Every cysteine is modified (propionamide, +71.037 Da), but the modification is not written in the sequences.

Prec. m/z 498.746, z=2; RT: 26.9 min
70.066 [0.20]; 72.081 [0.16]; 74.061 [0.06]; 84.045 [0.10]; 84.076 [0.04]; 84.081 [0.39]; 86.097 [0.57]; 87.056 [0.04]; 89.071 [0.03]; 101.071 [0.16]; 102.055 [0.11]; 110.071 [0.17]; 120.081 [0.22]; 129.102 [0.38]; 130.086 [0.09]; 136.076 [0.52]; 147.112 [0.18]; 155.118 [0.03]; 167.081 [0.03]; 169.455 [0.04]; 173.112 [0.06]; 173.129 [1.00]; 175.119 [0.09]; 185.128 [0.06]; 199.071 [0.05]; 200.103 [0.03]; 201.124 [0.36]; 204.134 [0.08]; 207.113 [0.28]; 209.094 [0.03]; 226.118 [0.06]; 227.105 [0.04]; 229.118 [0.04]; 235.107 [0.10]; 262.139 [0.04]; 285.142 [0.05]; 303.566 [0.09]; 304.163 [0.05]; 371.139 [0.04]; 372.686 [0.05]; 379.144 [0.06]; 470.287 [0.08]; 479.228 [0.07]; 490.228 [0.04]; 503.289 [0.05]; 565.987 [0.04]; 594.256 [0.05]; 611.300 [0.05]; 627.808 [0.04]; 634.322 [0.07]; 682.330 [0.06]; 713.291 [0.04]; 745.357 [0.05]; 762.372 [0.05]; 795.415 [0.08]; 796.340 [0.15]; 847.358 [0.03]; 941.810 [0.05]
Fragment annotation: 147.112 is y1 +K | 262.139 is y2 +D | 634.322 is y5 +MQL | 762.372 is y6 +Q | 235.107 is b2 +YA | 129.102 is y1-H2O | 130.086 is y1-NH3 | 745.357 is y6-NH3 | 372.686 is y6-H2O++ | 207.113 is a2 | 490.228 is precursor-NH3++ | 84.045 is imm(Q-NH3) | 84.081 is imm(K-NH3) | 86.097 is imm(L/I) | 101.071 is imm(Q) | 136.076 is imm(Y)
Call: YAQMQLDK 98%
Bonds covered: 4 of 7 | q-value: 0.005 | Organism: Bos taurus | Measured neutral mass: 995.477 Da

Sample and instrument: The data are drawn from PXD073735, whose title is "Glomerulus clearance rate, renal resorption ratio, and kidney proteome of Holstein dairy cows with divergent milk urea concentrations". Biological source: Bos taurus. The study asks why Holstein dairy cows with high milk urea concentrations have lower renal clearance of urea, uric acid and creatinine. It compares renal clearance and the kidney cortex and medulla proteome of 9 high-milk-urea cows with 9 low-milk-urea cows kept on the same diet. Sample conditions: strain: German Holstein; material: kidney cortex and medulla; medium: total mixed ration, 15% crude protein. The peptides result from digestion with trypsin. The measurements were made on Q Exactive HF.